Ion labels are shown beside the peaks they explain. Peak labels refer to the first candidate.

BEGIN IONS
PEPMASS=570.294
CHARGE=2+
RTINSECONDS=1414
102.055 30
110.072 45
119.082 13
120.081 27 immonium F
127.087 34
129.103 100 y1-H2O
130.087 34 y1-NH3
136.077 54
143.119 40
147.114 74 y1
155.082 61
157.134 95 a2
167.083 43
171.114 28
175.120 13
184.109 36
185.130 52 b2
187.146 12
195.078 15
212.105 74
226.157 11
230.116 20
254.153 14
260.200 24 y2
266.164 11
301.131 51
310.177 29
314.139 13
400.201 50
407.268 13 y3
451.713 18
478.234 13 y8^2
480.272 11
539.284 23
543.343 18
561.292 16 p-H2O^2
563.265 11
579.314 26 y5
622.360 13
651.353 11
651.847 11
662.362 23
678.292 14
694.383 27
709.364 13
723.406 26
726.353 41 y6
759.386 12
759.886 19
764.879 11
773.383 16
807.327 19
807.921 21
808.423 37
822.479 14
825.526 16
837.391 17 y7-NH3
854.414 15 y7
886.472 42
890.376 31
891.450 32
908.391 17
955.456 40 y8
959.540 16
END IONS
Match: ALTQM(ox)GDFLK
How sure: high, 99%
Mods: oxidation on M5 | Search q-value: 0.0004 | From protein: Aminotransferase (C3Y92_19775, A0A4P6HQE7) | Position in protein: 380-389 | Stretches of unproven order: A1-L2, G6-D7
Likely interfering peptide: YHVYDETIPNPTDENVHKGVEVYK, charge 5, m/z 570.08; its peaks: b2 301.131, y2 310.177, b3 400.201, b4 563.265, b5 678.292, y6 694.383, y7 822.479, y8 959.540

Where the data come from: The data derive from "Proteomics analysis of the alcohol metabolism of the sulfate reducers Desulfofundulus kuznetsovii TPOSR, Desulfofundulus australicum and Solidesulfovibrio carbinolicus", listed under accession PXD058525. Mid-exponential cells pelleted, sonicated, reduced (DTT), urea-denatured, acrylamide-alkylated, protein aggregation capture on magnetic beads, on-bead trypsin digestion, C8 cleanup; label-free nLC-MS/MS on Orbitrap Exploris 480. Recorded for this sample: material: cells; genotype: wild type; treatment: electron donor: methanol; dose: 20 mM; medium: sulfate basal medium with cobalt and vitamin B12; time: mid-exponential phase. The peptides come from proteins digested with trypsin. Fragmentation was carried out by HCD, with Orbitrap Exploris 480 as the instrument.